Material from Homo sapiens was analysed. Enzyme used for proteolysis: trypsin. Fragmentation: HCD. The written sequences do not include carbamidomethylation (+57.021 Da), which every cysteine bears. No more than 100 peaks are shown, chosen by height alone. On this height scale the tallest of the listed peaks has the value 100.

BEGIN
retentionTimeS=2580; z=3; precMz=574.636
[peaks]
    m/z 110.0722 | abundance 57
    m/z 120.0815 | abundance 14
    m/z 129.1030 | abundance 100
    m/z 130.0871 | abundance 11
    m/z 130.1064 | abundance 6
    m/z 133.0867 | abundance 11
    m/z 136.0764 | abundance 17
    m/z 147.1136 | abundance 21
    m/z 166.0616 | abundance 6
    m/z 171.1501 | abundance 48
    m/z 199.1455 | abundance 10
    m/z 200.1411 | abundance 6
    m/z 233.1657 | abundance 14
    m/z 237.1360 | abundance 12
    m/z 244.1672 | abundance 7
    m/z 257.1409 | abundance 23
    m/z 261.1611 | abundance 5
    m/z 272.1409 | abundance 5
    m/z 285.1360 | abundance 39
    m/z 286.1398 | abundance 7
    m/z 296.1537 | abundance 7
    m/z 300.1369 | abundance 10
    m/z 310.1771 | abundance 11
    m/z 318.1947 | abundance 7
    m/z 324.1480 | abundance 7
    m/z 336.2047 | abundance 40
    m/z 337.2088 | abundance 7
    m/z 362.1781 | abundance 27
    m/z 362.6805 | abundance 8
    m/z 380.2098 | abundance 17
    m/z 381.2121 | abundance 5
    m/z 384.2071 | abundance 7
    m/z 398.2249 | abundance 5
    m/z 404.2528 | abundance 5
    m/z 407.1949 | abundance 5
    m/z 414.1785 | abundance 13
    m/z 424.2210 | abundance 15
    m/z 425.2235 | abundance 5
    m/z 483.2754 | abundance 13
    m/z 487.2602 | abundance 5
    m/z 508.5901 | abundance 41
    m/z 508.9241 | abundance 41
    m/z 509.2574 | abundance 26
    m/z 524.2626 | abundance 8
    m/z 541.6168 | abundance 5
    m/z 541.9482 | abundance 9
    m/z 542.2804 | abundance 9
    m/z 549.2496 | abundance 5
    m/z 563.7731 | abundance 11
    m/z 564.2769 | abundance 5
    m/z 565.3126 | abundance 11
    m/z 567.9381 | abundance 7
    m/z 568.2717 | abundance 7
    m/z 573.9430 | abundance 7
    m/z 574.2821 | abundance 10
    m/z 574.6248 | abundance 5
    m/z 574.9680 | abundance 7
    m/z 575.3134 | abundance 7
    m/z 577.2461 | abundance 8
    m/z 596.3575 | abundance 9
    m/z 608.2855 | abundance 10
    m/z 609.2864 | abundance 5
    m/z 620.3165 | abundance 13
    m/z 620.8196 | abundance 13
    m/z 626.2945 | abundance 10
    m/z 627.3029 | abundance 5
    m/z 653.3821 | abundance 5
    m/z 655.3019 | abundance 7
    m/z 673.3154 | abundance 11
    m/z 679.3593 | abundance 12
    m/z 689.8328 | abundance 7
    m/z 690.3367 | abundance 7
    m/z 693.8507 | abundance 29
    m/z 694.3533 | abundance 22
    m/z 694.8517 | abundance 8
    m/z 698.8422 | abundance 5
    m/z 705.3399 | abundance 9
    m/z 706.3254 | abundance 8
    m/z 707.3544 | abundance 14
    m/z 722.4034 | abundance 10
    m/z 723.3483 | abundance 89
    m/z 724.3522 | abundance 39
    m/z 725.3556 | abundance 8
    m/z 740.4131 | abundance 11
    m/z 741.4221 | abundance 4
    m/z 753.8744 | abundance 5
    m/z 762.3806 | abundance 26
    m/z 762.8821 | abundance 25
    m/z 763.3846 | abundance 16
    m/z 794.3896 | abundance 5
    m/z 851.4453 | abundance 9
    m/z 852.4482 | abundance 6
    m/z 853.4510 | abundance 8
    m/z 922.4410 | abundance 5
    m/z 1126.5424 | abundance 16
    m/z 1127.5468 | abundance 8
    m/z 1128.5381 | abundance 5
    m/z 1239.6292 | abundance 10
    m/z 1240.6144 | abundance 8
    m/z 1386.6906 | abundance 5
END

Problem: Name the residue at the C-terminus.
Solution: K, lysine.

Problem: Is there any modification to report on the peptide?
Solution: Reportable modification: yes; oxidation on W11.

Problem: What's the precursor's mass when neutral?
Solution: With 1.00728 as the proton mass, (m/z − 1.00728) × 3 = 1720.886 Da.

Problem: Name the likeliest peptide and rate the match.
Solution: VVHFLGSMKPW(+15.99)NYK
Probability correct: 0.99
Lower-ranked matches: none found

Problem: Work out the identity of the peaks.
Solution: y1+ 147.1136, y2+ 310.1771, y3+ 424.2210, y4+ 626.2945, y5+ 723.3483, y5++ 362.1781, y6+ 851.4453, y9+ 1126.5424, y9++ 563.7731, y10+ 1239.6292, y10++ 620.3165, y11+ 1386.6906, y11++ 693.8507, y12++ 762.3806, y12+++ 508.5901, b2+ 199.1455, b3+ 336.2047, b4+ 483.2754, b5+ 596.3575, b6+ 653.3821, b7+ 740.4131, y1-H2O+ 129.1030, y1-NH3+ 130.0871, y3-NH3+ 407.1949, y4-H2O+ 608.2855, y5-NH3+ 706.3254, y12-NH3++ 753.8744, b3-H2O+ 318.1947, b7-H2O+ 722.4034, b8-H2O+ 853.4510, a2+ 171.1501, int FL-CO 233.1657, int VH 237.1360, int HF-CO 257.1409, int FL 261.1611, int PW(+15.99)-CO 272.1409, int HF 285.1360, int PW(+15.99) 300.1369, int VHF 384.2071, int PW(+15.99)N 414.1785, int PW(+15.99)NY 577.2461, immonium H 110.0722, immonium F 120.0815, immonium Y 136.0764, y1-H2O+ M+1 130.1064, int HF M+1 286.1398, b3+ M+1 337.2088, y5++ M+1 362.6805, y3+ M+1 425.2235, y12+++ M+1 508.9241, y12+++ M+2 509.2574, y9++ M+1 564.2769, y4-H2O+ M+1 609.2864, y10++ M+1 620.8196, y4+ M+1 627.3029, y11++ M+1 694.3533, y11++ M+2 694.8517, y5+ M+1 724.3522, y5+ M+2 725.3556, b7+ M+1 741.4221, y12++ M+1 762.8821, y12++ M+2 763.3846, y6+ M+1 852.4482, y9+ M+1 1127.5468